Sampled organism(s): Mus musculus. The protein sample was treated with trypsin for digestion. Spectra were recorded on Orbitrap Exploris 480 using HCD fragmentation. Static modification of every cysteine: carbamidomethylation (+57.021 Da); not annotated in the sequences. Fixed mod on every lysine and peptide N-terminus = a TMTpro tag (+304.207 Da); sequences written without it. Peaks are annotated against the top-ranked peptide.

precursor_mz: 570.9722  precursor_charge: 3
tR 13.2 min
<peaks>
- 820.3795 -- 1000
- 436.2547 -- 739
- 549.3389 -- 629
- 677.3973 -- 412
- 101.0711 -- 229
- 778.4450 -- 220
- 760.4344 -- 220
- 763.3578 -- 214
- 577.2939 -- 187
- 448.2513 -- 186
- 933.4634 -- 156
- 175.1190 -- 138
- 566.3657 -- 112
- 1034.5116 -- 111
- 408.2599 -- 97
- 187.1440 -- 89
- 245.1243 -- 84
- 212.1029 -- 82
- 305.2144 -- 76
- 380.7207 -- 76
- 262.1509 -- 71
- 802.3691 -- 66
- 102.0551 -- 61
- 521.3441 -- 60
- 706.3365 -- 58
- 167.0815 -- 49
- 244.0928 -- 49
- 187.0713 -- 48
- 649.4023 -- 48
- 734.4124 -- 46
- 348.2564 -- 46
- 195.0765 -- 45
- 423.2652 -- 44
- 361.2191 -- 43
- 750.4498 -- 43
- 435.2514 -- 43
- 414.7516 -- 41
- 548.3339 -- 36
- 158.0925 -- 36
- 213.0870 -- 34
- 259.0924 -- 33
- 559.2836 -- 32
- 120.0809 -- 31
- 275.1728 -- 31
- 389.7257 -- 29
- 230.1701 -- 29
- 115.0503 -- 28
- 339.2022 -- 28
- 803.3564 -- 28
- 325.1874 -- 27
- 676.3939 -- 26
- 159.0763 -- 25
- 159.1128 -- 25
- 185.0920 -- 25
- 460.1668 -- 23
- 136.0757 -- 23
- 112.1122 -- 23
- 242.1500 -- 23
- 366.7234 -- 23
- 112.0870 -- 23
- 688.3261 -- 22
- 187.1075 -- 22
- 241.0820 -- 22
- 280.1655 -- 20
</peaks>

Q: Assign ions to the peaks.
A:
101.0711	Imm-Q
102.0551	Imm-E
112.0870	Imm-R-NH3
115.0503	int. GG
158.0925	y1-NH3
159.0763	int. GE-CO
159.1128	int. SV-CO
175.1190	y1
187.0713	int. GE
187.1075	int. SV
241.0820	int. EE-H2O
242.1500	int. LQ
244.0928	int. GGE
245.1243	y2-NH3
259.0924	int. EE
262.1509	y2
305.2144	tag ion
361.2191	y3
408.2599	a1
436.2547	b1
448.2513	y4
521.3441	a2
549.3389	b2
559.2836	y5-H2O
577.2939	y5
649.4023	a3
677.3973	b3
688.3261	y6-H2O
706.3365	y6
750.4498	a4
760.4344	b4-H2O
763.3578	y7
778.4450	b4
802.3691	y8-H2O
803.3564	y8-NH3
820.3795	y8
933.4634	y9
1034.5116	y10

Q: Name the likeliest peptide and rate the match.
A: MLQTLGGEESVSR (prob. 99%)